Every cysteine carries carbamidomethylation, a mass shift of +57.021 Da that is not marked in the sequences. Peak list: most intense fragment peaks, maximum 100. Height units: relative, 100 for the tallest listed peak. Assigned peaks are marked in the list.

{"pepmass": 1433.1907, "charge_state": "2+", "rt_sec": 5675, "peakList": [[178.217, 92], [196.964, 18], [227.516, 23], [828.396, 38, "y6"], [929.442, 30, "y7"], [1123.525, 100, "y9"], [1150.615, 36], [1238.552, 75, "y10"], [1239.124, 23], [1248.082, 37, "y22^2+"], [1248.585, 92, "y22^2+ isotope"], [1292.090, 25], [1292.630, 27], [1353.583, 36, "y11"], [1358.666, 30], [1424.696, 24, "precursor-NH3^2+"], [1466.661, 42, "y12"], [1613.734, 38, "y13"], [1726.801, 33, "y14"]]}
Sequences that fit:
1. VALSPQGTAQGELFLDDGHTFNYQTR (probable, 90%)
Modified residues: none | Formula: C126H189N35O42 | Error: -2.1 ppm | Share of listed intensity explained: 66% | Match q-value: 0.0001 | Precursor neutral mass: 2864.367 Da | Specificity: one end was not made by the enzyme | Order taken from the database: V1-S4, P5-E12, G18-H19, F21-R26

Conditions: The sample was prepared from Homo sapiens. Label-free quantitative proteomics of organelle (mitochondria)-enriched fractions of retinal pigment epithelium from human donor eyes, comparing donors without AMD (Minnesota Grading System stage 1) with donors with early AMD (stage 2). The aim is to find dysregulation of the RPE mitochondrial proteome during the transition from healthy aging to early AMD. Conditions of this sample: material: retinal pigment epithelium, organelle-enriched fraction; clinical group: early AMD (Minnesota Grading System stage 2). Proteolytic enzyme: trypsin. Instrument | Orbitrap Fusion Lumos.